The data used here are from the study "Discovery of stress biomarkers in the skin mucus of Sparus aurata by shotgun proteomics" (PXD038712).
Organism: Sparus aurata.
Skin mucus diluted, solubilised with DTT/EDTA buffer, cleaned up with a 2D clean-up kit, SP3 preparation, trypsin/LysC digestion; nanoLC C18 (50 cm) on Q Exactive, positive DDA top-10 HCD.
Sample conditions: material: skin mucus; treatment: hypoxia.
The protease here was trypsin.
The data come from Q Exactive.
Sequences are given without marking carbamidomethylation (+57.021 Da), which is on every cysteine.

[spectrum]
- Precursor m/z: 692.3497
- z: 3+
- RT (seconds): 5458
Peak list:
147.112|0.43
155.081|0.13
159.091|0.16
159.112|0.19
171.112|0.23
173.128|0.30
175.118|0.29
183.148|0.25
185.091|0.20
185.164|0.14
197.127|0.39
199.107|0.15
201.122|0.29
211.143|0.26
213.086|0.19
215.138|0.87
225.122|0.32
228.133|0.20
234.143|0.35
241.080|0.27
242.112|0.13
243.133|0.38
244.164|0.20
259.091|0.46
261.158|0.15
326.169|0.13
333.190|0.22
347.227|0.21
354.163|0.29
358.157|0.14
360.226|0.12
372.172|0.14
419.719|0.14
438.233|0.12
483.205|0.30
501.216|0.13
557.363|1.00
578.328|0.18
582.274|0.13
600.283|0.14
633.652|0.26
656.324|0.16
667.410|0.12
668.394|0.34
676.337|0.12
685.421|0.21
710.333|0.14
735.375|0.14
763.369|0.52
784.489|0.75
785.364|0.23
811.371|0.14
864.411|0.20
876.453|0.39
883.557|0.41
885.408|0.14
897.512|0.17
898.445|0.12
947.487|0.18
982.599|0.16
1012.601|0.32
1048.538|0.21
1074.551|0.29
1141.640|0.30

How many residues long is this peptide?
Peptide length = 18 residues.

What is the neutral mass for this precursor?
Neutral mass = 3 × (m/z − 1.00728) = 2074.027 Da.

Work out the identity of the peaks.
147.112 y1, 438.233 y3, 676.337 y5, 763.369 y6, 876.453 y7, 947.487 y8, 1048.538 y9, 199.107 b2, 656.324 b6, 785.364 b7, 898.445 b8, 171.112 a2

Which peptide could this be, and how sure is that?
1) TPLTQDELETAISTHYQK (prob. 0.99)

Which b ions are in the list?
b2, b6, b7 and b8.

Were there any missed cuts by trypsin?
None present.

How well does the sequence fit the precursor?
A theoretical m/z of 692.3479 puts the error at +2.6 ppm.

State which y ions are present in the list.
y1, y3, y5, y6, y7, y8 and y9.